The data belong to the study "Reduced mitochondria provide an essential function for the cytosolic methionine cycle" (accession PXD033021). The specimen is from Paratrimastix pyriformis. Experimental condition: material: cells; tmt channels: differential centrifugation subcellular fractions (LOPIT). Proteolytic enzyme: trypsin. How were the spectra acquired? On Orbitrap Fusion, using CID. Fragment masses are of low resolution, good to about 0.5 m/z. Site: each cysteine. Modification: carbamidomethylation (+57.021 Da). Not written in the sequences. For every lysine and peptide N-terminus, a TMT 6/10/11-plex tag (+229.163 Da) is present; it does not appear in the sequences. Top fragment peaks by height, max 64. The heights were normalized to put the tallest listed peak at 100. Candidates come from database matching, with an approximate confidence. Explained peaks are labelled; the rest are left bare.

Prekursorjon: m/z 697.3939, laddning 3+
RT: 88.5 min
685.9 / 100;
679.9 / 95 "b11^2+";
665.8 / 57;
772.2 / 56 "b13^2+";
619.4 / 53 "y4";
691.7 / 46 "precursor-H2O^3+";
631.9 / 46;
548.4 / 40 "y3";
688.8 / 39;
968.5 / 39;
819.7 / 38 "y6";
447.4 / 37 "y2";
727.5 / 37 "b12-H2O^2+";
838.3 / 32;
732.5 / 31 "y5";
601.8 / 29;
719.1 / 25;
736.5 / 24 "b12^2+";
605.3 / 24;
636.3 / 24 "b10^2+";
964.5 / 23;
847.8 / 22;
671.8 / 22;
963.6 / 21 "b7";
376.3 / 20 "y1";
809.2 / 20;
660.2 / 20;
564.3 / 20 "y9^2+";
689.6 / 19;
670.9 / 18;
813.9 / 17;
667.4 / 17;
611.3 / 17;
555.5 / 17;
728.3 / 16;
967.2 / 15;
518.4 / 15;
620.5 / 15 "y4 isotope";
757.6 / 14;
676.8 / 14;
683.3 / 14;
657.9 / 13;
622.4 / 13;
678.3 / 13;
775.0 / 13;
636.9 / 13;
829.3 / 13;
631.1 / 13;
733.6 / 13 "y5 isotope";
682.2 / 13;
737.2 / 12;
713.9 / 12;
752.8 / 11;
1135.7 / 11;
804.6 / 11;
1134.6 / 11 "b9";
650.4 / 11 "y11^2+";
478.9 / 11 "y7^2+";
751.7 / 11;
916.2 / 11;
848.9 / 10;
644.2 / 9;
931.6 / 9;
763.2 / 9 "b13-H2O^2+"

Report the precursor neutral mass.
Neutral mass = 3 × (m/z − 1.00728) = 2089.160 Da.

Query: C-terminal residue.
Residue: lysine (K).

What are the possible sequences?
1. LTYAIGDGNHSLATAK (high, 99%)

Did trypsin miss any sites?
None present.

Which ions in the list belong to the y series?
y1, y2, y3, y4, y5, y6, y7, y9 and y11.